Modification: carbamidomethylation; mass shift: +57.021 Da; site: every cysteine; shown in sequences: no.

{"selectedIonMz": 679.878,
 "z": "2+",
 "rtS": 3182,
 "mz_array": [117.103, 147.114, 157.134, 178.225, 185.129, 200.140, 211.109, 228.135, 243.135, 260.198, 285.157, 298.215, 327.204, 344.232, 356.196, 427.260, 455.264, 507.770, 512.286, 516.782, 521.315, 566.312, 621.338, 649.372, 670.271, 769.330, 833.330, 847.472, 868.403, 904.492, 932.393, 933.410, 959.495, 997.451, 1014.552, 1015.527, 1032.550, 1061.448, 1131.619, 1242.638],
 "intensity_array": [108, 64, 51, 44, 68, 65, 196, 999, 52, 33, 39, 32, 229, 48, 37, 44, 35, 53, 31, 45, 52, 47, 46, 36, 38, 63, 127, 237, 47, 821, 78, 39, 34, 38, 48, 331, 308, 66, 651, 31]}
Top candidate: VQVQGPTQNFIK (prob. 99%)
Elemental formula: C61H99N17O18 | Monoisotopic mass: 1357.7354 Da | Matched intensity: 81% | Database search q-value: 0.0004 | Observed mass: 1357.741 Da
Peaks accounted for: 147.114 [y1 +K], 260.198 [y2 +I], 521.315 [y4 +NF], 649.372 [y5 +Q], 847.472 [y7 +PT], 904.492 [y8 +G], 1032.550 [y9 +Q], 516.782 [y9²⁺], 1131.619 [y10 +V], 566.312 [y10²⁺], 228.135 [b2 +VQ], 327.204 [b3 +V], 455.264 [b4 +Q], 512.286 [b5 +G], 1014.552 [y9-H2O], 1015.527 [y9-NH3], 507.770 [y9-H2O²⁺], 621.338 [y11-H2O²⁺], 211.109 [b2-NH3], 200.140 [a2], 285.157 [internal-VQG], 356.196 [internal-QVQ]

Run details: Protein digestion was performed with trypsin. Instrument and fragmentation method: Orbitrap Fusion Lumos, HCD.